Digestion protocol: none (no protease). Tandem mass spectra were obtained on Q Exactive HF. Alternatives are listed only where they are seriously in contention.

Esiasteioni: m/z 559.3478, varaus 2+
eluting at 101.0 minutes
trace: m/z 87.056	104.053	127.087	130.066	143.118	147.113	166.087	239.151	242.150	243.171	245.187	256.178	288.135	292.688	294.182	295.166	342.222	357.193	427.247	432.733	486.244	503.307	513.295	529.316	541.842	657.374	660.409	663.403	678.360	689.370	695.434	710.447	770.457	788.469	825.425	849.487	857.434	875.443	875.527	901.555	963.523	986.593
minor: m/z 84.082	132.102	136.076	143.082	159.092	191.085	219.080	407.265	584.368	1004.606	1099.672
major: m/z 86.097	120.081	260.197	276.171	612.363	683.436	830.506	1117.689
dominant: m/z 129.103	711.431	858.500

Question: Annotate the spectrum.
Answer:
m/z 132.10: y1
m/z 260.20: y2
m/z 407.27: y3
m/z 256.18: b2
m/z 513.30: b4
m/z 612.36: b5
m/z 711.43: b6
m/z 858.50: b7
m/z 986.59: b8
m/z 243.17: y2-17
m/z 239.15: b2-17
m/z 584.37: a5
m/z 683.44: a6
m/z 830.51: a7
m/z 1117.69: p
m/z 276.17: int(FK)
m/z 357.19: int(AWV)
m/z 84.08: imm(K-17)
m/z 86.10: imm(L/I)
m/z 120.08: imm(F)
m/z 159.09: imm(W)

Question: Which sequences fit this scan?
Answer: VRAWVVFKL, very high

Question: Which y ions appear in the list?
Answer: y1, y2 and y3.